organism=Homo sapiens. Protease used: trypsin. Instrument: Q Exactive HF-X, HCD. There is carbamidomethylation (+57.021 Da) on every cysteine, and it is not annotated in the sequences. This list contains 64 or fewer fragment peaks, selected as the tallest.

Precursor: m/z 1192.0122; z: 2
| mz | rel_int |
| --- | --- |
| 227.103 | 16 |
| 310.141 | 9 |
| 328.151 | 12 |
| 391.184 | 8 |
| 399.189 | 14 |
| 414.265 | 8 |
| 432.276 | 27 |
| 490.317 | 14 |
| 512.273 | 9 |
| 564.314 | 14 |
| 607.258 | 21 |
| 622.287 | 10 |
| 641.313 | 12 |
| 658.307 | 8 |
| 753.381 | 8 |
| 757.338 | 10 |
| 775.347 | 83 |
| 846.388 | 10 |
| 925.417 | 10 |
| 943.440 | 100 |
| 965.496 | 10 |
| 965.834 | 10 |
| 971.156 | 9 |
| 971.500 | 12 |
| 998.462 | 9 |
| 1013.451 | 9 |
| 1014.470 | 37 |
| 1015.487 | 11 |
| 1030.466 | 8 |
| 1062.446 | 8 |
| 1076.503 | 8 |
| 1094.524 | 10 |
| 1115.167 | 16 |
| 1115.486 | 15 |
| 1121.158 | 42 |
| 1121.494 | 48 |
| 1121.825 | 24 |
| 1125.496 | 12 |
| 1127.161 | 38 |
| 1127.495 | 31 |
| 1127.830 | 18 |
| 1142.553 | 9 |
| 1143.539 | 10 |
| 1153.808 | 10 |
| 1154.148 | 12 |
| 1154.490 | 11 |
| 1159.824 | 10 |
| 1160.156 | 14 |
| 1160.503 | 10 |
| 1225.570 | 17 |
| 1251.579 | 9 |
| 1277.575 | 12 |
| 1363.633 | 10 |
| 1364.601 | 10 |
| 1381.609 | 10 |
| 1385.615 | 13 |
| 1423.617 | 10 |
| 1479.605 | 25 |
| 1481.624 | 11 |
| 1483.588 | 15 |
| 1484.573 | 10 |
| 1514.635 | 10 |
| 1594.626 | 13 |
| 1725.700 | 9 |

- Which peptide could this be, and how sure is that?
  STAPETAIECT[+79.9663]QAPAPASEDEK
Probability correct: 99%

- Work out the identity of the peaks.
  y3 at 391.184, y5 at 607.258, y7 at 775.347, y8 at 846.388, y9 at 943.440, y10 at 1014.470, y11 at 1142.553, y13 at 1483.588, y15 at 1725.700, y19++ at 1062.446, b7 at 658.307, y7-H2O at 757.338, y9-H2O at 925.417, y11-NH3 at 1125.496, y12-H3PO4 at 1225.570, y13-H3PO4 at 1385.615, y14-H3PO4 at 1514.635, y14-H2O at 1594.626, y19-H3PO4++ at 1013.451, b8-H2O at 753.381, PET-H2O internal at 310.141, PET internal at 328.151, TAPE internal at 399.189, PETAI internal at 512.273, PETAIE internal at 641.313